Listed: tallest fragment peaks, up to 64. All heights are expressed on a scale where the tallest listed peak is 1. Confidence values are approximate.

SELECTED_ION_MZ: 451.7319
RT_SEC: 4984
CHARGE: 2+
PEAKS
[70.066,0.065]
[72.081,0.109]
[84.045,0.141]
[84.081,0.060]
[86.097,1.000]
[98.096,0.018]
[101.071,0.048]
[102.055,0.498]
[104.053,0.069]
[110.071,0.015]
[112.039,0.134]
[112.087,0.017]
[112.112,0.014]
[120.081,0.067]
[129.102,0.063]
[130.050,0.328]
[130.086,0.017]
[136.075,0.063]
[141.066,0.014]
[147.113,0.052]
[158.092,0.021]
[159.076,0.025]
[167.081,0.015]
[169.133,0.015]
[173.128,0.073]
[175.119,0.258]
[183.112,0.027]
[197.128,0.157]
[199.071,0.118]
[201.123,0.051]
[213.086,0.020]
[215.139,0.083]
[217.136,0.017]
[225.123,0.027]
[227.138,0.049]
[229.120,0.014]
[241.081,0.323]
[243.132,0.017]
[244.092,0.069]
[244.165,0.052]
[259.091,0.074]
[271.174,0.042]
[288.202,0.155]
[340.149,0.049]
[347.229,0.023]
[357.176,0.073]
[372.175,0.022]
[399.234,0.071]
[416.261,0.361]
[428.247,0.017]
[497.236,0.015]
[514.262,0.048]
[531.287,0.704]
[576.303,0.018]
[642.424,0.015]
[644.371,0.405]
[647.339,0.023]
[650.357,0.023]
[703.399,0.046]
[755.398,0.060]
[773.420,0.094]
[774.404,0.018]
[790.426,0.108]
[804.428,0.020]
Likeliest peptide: [Acetyl]-SELDQLR
How sure: 0.90
Chemical formula: C37H63N11O15
Precursor mass error: -1.4 ppm
Explained intensity: 75%
Cleavages seen: 6 of 6
Source protein: Guanine nucleotide-binding protein G(I)/G(S)/G(T) subunit beta-1 (Gnb1, P62874)
Residues the ladder does not order: none
Peaks accounted for:
* 175.119 = y1+
* 288.202 = y2+
* 416.261 = y3+
* 531.287 = y4+
* 644.371 = y5+
* 773.420 = y6+
* 130.050 = b1+
* 259.091 = b2+
* 372.175 = b3+
* 158.092 = y1-NH3+
* 271.174 = y2-NH3+
* 399.234 = y3-NH3+
* 514.262 = y4-NH3+
* 755.398 = y6-H2O+
* 241.081 = b2-H2O+
* 102.055 = a1+
* 201.123 = internal LD-CO
* 215.139 = internal EL-CO
* 225.123 = internal EL-H2O
* 229.120 = internal LD
* 243.132 = internal EL
* 244.092 = internal DQ
* 357.176 = internal LDQ
* 84.045 = Imm-E-H2O
* 86.097 = Imm-L/I
* 101.071 = Imm-Q
* 112.087 = Imm-R-NH3

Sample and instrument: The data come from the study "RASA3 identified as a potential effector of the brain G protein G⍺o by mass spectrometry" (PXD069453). The sample was taken from Mus musculus. Conditions of this sample: material: whole brain lysate immunoprecipitate; treatment: anti-Gαo IP, GTPγS; dose: 100 µM nucleotide; extract: gel plug in-gel tryptic digest. Digest: trypsin. MS used: Q Exactive Plus.